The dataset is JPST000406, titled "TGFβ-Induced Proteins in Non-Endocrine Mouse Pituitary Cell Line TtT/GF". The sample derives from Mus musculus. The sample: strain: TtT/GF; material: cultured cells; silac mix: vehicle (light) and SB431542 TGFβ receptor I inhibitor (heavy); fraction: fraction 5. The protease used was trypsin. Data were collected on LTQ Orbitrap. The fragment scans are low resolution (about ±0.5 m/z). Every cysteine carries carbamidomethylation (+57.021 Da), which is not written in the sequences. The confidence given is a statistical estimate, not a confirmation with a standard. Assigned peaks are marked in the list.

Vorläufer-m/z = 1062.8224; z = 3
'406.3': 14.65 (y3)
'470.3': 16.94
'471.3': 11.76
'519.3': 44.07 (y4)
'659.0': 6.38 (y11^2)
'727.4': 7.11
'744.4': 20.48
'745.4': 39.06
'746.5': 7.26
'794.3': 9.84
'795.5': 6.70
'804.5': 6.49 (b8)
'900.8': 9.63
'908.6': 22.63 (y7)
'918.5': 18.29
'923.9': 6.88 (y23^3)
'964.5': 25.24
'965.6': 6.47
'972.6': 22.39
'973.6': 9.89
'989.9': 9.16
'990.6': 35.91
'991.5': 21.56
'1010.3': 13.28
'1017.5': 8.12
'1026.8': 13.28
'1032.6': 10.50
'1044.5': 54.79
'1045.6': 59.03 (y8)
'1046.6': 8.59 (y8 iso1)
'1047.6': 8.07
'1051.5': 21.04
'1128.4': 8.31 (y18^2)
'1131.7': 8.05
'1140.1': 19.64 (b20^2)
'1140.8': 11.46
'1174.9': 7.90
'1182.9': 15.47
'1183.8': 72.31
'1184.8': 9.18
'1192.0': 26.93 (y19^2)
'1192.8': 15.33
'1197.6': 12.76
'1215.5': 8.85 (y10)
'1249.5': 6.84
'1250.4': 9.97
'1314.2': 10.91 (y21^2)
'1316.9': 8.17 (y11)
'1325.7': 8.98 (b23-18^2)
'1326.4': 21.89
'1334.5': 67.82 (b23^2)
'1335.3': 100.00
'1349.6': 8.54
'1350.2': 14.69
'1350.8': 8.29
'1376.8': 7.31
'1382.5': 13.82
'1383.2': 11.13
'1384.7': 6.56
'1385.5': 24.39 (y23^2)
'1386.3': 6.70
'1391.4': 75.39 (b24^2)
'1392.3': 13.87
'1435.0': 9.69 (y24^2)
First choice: GTCVAAEDQR[Label:13C(6)]PINYCETGLHNCDIPQR[Label:13C(6)] (99%)
Modifications: a heavy SILAC label on R10 and a heavy SILAC label on R27 | Formula: C117[13C]12H204N42O46S3 | Theoretical neutral mass: 3185.4480 Da | Precursor mass error: -0.8 ppm | Share of listed intensity explained: 36% | Bond coverage: 11 of 26 | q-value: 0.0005 | Observed mass: 3185.445 Da